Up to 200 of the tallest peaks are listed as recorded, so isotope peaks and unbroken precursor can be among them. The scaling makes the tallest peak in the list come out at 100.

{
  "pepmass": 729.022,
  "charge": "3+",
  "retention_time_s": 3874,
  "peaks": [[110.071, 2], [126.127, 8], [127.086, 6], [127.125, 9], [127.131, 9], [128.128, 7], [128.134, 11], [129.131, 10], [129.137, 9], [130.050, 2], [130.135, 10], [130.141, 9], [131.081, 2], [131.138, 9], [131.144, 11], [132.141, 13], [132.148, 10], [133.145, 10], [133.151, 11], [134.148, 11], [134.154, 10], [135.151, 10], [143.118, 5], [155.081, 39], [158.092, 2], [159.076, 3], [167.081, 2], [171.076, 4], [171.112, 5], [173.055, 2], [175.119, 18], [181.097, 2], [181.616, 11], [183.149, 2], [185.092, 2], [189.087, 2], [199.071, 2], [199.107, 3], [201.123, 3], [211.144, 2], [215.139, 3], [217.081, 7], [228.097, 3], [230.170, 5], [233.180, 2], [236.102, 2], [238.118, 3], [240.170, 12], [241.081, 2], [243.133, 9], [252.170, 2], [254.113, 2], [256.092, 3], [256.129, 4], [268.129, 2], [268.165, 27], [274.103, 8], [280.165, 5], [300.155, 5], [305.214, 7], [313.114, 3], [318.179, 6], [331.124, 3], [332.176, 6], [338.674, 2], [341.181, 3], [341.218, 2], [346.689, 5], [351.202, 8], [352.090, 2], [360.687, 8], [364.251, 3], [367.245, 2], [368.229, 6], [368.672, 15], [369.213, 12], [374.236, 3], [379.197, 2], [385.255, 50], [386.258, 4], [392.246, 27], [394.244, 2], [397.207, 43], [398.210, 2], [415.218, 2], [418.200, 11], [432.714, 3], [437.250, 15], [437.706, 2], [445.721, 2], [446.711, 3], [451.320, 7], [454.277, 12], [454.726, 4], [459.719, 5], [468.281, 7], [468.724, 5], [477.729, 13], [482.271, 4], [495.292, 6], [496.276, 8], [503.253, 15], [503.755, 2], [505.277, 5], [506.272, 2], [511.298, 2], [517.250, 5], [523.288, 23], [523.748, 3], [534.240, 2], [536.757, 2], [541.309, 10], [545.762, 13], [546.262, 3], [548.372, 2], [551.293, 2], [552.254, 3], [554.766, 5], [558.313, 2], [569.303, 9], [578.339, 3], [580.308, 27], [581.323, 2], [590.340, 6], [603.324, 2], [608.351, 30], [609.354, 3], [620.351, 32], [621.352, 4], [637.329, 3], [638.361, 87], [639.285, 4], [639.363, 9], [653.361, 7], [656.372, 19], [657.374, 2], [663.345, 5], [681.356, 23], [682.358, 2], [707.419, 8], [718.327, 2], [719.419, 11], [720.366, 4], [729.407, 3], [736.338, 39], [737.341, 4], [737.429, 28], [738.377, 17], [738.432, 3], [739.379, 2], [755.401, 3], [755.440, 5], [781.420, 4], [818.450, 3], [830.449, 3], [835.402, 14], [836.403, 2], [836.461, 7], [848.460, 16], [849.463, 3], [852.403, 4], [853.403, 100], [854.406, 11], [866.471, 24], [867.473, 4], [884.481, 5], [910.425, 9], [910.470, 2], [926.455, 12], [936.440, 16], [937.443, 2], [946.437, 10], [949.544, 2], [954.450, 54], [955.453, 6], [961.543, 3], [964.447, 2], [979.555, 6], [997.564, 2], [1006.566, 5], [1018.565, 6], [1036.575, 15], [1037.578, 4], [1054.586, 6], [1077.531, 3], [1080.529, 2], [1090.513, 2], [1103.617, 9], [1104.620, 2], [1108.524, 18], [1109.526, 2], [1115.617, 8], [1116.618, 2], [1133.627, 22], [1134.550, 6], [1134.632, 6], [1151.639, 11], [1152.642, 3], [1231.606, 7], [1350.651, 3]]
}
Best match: (+304.21)-SMGTGDTPGLEVPSS(+79.97)PLR (prob. 98%)
Modified residues: a TMTpro tag on the N-terminus and phosphorylation on S15
Chemical formula: C83[13C]7H151N22[15N]2O34PS
Bonds covered: 16 of 17
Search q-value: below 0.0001
From protein: Zinc finger C3HC-type protein 1 (ZC3HC1, Q86WB0)
Fragment annotation: 126.13 reporter, 127.09 internal-PG-CO, 127.13 reporter, 127.13 reporter, 128.13 reporter, 128.13 reporter, 129.13 reporter, 129.14 reporter, 130.14 reporter, 130.14 reporter, 131.08 internal-GT-CO, 131.14 reporter, 131.14 reporter, 132.14 reporter, 132.15 reporter, 133.15 reporter, 133.15 reporter, 134.15 reporter, 134.15 reporter, 135.15 reporter, 143.12 internal-GL-CO, 155.08 internal-PG, 158.09 y(1)-NH3, 159.08 internal-GT, 167.08 internal-PS-H2O, 171.11 internal-GL, 173.06 internal-GD, 175.12 y(1), 181.10 internal-TP-H2O, 183.15 internal-PL-CO, 185.09 internal-PS, 189.09 internal-DT-CO, 199.07 internal-DT-H2O, 199.11 internal-TP, 211.14 internal-PL, 215.14 internal-LE-CO, 217.08 internal-DT, 238.12 internal-TPG-H2O, 243.13 internal-LE, 256.09 internal-TGD-H2O, 256.13 internal-TPG, 268.17 internal-PGL, 274.10 internal-TGD, 300.16 internal-GLE, 305.21 intact tag, 331.12 internal-GTGD, 352.09 internal-PSS(+79.97), 364.25 a(1), 367.25 y(3)-H2O, 368.23 y(3)-NH3, 368.67 y(6)^2, 369.21 internal-TPGL, 385.26 y(3), 386.26 y(3)+i, 392.25 b(1), 397.21 internal-PGLE, 398.21 internal-PGLE+i, 454.28 y(4)-H3PO4, 495.29 a(2), 496.28 internal-PGLEV, 505.28 b(2)-H2O, 523.29 b(2), 534.24 y(4)-H2O, 541.31 y(5)-H3PO4, 552.25 y(4), 580.31 b(3), 638.36 y(6)-H3PO4, 639.29 y(5), 639.36 y(6)-H3PO4+i, 653.36 a(4), 663.35 b(4)-H2O, 681.36 b(4), 682.36 b(4)+i, 718.33 y(6)-H2O, 720.37 b(5)-H2O, 736.34 y(6), 737.34 y(6)+i, 737.43 y(7)-H3PO4, 738.38 b(5), 738.43 y(7)-H3PO4+i, 739.38 b(5)+i, 835.40 y(7), 836.40 y(7)+i, 853.40 b(6), 854.41 b(6)+i, 866.47 y(8)-H3PO4, 867.47 y(8)-H3PO4+i, 926.46 a(7), 936.44 b(7)-H2O, 937.44 b(7)-H2O+i, 946.44 y(8)-H2O, 954.45 b(7), 955.45 b(7)+i, 964.45 y(8), 979.56 y(9)-H3PO4, 1036.58 y(10)-H3PO4, 1037.58 y(10)-H3PO4+i, 1077.53 y(9), 1080.53 a(9), 1090.51 b(9)-H2O, 1108.52 b(9), 1109.53 b(9)+i, 1133.63 y(11)-H3PO4, 1134.55 y(10), 1134.63 y(11)-H3PO4+i, 1231.61 y(11), 1350.65 b(11)

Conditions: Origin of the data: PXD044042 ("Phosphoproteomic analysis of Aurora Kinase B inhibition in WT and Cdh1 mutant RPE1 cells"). Organism: Homo sapiens. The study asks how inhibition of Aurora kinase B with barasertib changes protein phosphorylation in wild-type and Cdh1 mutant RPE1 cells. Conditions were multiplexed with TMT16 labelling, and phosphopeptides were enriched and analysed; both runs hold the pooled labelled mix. Urea lysis, reduction/alkylation, LysC/trypsin digestion, TMT16 labelling, pooling, Fe-NTA phosphopeptide enrichment, StageTip desalting; hrMS2 on Orbitrap Eclipse (flow-through fractionated by basic reverse phase for RTS-SPS-MS3). Protease used: trypsin. Fragmentation: HCD; instrument: Orbitrap Eclipse.